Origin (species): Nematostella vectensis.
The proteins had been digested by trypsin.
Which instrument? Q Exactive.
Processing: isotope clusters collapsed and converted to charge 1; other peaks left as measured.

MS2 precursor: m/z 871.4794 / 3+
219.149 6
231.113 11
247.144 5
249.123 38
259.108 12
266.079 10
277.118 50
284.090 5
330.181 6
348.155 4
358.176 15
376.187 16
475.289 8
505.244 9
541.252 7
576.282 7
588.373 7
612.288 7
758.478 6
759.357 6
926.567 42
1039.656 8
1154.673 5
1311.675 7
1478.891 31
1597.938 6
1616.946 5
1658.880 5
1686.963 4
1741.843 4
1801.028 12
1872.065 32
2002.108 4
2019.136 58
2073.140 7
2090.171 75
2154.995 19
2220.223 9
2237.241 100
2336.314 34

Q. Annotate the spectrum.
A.
int. FV-CO	219.149
int. FV	247.144
a2	249.123
b2-H2O	259.108
b2	277.118
b3-H2O	358.176
b3	376.187
y4	475.289
b4-H2O	505.244
b5-H2O	576.282
y5	588.373
y7	758.478
y9	926.567
y10	1039.656
y11	1154.673
y14	1478.891
y15-H2O	1597.938
y17	1801.028
y18	1872.065
y19-NH3	2002.108
y19	2019.136
y20-NH3	2073.140
y20	2090.171
y21-NH3	2220.223
y21	2237.241
y22	2336.314

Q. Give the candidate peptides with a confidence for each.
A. EFVFAFANAHPVKDLPAAVLNLTK [firm]

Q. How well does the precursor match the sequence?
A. The calculated m/z comes out at 871.4794, for an error of 0.0 ppm.

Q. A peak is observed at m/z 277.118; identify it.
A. The signal at m/z 277.118 is annotated b2: the first 2 residues (EF), charge 1+.

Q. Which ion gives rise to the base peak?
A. It is y21 at m/z 2237.241: the last 21 residues (FAFANAHPVKDLPAAVLNLTK), charge 1+.